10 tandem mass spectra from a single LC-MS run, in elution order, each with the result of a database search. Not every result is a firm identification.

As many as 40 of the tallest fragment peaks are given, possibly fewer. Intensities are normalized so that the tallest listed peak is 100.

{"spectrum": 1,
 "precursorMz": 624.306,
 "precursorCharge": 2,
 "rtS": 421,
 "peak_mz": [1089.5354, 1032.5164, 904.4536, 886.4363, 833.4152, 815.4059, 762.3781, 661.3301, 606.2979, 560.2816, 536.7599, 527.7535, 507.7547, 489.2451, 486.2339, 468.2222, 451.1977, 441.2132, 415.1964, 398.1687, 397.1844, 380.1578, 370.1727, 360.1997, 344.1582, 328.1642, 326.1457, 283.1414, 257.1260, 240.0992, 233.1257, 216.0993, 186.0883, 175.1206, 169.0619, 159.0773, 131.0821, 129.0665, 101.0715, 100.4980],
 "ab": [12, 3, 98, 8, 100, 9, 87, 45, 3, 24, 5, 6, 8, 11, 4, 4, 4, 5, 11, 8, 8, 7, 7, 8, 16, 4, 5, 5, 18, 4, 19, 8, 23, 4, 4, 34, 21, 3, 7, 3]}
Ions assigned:
175.1206	y1 +R
360.1997	y3 +NA
489.2451	y4 +E
560.2816	y5 +A
661.3301	y6 +T
762.3781	y7 +T
833.4152	y8 +A
904.4536	y9 +A
1032.5164	y10 +Q
1089.5354	y11 +G
159.0773	b2 +SA
216.0993	b3 +G
344.1582	b4 +Q
415.1964	b5 +A
486.2339	b6 +A
815.4059	y8-H2O
886.4363	y9-H2O
507.7547	y10-H2O++
536.7599	y11-NH3++
326.1457	b4-H2O
397.1844	b5-H2O
398.1687	b5-NH3
468.2222	b6-H2O
131.0821	a2
129.0665	internal AG
186.0883	internal GQ
257.1260	internal AGQ
328.1642	internal AGQA
101.0715	imm. Q
Peptide: SAGQAATTAENAR
Confidence in the match: confident

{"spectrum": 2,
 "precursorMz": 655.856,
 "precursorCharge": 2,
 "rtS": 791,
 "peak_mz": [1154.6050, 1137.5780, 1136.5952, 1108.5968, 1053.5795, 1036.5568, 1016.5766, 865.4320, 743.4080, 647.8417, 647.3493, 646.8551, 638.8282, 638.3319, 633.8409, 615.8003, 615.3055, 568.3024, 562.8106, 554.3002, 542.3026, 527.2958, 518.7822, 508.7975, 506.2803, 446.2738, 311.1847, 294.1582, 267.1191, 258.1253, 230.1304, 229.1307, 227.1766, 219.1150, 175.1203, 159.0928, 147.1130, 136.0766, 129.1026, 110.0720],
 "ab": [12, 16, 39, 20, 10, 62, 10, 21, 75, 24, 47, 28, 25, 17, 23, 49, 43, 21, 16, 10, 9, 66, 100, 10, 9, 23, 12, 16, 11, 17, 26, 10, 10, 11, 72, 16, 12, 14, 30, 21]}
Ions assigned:
175.1203	y1 +R
446.2738	y4 +TVA
743.4080	y7 +PAE
1053.5795	y10 +PGR
527.2958	y10++
562.8106	y11++ +A
258.1253	b2 +WA
568.3024	b5 +PGR
865.4320	b8 +PAE
1136.5952	b11 +TVA
229.1307	y2-NH3
1036.5568	y10-NH3
518.7822	y10-NH3++
554.3002	y11-NH3++
230.1304	a2
1108.5968	a11
646.8551	prec-H2O++
647.3493	prec-NH3++
311.1847	internal PGR
159.0928	imm. W
Peptide: WAPGRPAETVAR
Confidence in the match: probable

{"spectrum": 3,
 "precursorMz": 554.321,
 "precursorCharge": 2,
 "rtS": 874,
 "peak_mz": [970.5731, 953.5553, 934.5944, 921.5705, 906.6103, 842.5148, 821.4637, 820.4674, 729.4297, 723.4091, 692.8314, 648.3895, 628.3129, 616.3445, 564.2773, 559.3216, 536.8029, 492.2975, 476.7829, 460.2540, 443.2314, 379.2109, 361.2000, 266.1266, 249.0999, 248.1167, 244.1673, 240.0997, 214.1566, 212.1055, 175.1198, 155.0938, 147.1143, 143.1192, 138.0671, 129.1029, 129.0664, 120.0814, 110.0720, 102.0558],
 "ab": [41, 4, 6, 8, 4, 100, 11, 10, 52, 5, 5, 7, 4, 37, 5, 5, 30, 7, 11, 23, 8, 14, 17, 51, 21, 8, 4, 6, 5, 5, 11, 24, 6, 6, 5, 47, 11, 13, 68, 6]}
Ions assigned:
175.1198	y1 +R
616.3445	y5
729.4297	y6 +L
842.5148	y7 +L
266.1266	b3 +GHA
379.2109	b4 +L
492.2975	b5 +L
248.1167	b3-H2O
361.2000	b4-H2O
110.0720	imm. H
Peptide: GHALLDIVNR
Confidence in the match: possible
Alternative assignments: GAHLLDIVNR [unlikely]; HGALLDIVNR [unlikely]
The order of two neighbouring residues is in doubt.

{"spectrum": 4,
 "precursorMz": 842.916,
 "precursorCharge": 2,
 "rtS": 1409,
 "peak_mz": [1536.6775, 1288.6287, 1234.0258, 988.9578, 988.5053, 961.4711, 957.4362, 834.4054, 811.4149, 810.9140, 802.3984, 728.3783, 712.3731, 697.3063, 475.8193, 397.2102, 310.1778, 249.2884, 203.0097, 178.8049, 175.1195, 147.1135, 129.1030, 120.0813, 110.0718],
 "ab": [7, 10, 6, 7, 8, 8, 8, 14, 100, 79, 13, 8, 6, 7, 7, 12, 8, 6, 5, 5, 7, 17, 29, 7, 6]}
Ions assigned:
147.1135	y1 +K
310.1778	y2 +Y
397.2102	y3 +S
957.4362	y8
728.3783	b6
988.5053	b8 +M(ox)I
1288.6287	b11 +NGE
129.1030	y1-H2O
810.9140	prec-CH4SO++
834.4054	prec-NH3++
811.4149	prec-CH4SO++ 13C
Peptide: SGRWQIM(ox)INGESYK
Confidence in the match: probable

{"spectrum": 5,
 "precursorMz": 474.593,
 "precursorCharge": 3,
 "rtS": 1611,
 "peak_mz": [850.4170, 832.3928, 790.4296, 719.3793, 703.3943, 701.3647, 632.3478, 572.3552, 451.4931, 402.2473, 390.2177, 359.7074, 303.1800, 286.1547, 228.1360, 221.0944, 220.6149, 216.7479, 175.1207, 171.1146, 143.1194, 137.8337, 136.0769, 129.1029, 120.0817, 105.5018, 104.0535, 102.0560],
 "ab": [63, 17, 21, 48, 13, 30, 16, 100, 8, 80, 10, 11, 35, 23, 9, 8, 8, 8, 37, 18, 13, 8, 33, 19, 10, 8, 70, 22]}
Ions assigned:
175.1207	y1 +R
303.1800	y2 +Q
402.2473	y3 +V
572.3552	y5 +VA
703.3943	y6 +M
790.4296	y7 +S
390.2177	b3 +KFN
632.3478	b5 +LE
719.3793	b6 +S
850.4170	b7 +M
286.1547	y2-NH3
701.3647	b6-H2O
143.1194	internal VA-CO
171.1146	internal VA
228.1360	internal NL
102.0560	imm. E
104.0535	imm. M
120.0817	imm. F
Peptide: KFNLESMVAVQR
Confidence in the match: confident

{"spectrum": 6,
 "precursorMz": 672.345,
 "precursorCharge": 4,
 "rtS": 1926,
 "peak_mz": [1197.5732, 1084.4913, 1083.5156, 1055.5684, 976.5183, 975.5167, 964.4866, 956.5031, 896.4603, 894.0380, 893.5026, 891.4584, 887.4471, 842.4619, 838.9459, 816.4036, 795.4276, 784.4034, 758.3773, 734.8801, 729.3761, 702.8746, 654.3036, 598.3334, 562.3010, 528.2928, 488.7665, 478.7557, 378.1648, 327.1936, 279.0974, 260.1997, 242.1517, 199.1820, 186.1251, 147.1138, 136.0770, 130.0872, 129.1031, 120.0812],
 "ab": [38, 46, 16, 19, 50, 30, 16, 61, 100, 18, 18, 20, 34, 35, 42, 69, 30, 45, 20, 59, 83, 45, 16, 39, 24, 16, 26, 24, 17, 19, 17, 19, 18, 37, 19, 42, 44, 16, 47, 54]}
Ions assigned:
147.1138	y1 +K
734.8801	y12++
816.4036	y13++ +Y
598.3334	b5
729.3761	b6 +M
842.4619	b7 +L
956.5031	b8 +N
478.7557	b8++
1055.5684	b9 +V
528.2928	b9++
129.1031	y1-H2O
130.0872	y1-NH3
702.8746	y12-CH4SO++
784.4034	y13-CH4SO++
136.0770	imm. Y
Peptide: VVRQDMLNVYDVLLHDHVVM(ox)M(ox)K
Confidence in the match: probable

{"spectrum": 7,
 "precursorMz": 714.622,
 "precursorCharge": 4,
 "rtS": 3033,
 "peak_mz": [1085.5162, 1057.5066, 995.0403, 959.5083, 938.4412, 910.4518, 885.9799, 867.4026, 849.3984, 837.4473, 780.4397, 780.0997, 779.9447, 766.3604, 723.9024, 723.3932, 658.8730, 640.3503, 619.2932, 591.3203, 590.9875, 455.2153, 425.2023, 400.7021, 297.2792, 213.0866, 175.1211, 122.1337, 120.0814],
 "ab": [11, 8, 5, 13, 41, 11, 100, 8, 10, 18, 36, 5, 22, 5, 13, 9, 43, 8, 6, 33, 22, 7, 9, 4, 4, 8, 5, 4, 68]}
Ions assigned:
175.1211	y1 +R
658.8730	y11++
723.3932	y12++ +E
779.9447	y13++ +I
837.4473	y14++ +D
885.9799	y15++ +P
590.9875	y15+++
959.5083	y16++ +F
995.0403	y17++ +A
619.2932	b5
766.3604	b6 +F
867.4026	b7 +T
938.4412	b8 +A
1085.5162	b9 +F
849.3984	b7-H2O
425.2023	b7-H2O++
910.4518	a8
213.0866	internal PD
455.2153	internal PDIE
120.0814	imm. F
591.3203	y15+++ 13C
780.4397	y13++ 13C
Peptide: DRAFEFTAFPDIEPLFAVLESERR
Confidence in the match: probable

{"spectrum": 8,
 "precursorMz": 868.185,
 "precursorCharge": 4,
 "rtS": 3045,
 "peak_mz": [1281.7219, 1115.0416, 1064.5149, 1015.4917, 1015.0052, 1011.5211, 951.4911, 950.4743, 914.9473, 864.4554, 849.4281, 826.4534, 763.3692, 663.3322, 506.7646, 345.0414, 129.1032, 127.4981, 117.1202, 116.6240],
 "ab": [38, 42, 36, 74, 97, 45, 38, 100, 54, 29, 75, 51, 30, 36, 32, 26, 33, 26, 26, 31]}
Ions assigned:
914.9473	y16++
950.4743	y17++ +A
1015.0052	y18++ +E
1064.5149	y19++ +V
1115.0416	y20++ +T
826.4534	b7
1011.5211	b9 +AN
663.3322	b12-NH3++
Peptide: TIVHDLFANTETVEAM(ox)TDEALDALKHGEVQR
Confidence in the match: possible

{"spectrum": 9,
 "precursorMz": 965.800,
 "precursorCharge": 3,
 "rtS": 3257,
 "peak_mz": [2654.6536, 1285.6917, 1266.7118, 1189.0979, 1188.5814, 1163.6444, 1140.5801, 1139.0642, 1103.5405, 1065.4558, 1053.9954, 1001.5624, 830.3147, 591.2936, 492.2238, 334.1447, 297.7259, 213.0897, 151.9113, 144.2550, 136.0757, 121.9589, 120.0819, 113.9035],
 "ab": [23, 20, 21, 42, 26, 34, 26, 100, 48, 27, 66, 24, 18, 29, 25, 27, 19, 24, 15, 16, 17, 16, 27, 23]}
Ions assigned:
1053.9954	y16++
1103.5405	y17++ +V
1139.0642	y18++ +A
1188.5814	y19++ +V
334.1447	b3 +FAD
120.0819	imm. F
136.0757	imm. Y
Peptide: FADWVAVMEYDEVELFRSELQYR
Confidence in the match: possible

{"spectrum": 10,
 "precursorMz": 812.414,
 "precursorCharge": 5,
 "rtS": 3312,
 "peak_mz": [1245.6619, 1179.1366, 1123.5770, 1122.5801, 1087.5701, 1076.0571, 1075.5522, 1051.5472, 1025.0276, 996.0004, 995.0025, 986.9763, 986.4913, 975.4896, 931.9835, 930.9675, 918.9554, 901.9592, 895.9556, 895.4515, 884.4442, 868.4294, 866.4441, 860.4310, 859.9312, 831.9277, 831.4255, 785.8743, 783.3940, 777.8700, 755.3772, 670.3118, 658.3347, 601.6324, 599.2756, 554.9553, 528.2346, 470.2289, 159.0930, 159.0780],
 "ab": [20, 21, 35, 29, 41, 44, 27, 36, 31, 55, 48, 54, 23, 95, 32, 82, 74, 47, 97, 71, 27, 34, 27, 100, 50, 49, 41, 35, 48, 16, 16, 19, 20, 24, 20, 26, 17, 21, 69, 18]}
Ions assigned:
831.4255	y15++
859.9312	y16++ +G
895.4515	y17++ +A
930.9675	y18++ +A
995.0025	y19++ +Q
1051.5472	y20++ +L
1122.5801	y22++ +AA
1179.1366	y23++ +L
528.2346	b5
599.2756	b6 +A
670.3118	b7 +A
783.3940	b8 +L
884.4442	b9 +T
986.4913	y19-NH3++
866.4441	b9-H2O
159.0930	imm. W
831.9277	y15++ 13C
860.4310	y16++ 13C
895.9556	y17++ 13C
Peptide: TPDDVAALTWDSANLMLAALQAAGPMSGDLAKDREALMK
Confidence in the match: probable

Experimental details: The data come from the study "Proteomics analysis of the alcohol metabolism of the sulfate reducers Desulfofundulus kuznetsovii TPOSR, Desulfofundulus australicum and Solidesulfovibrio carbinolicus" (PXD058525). Sample details: material: cells; genotype: wild type; treatment: electron donor: ethanol; dose: 20 mM; medium: sulfate basal medium with cobalt and vitamin B12; time: mid-exponential phase. Digestion enzyme: trypsin. Run on Orbitrap Exploris 480, fragmented with HCD.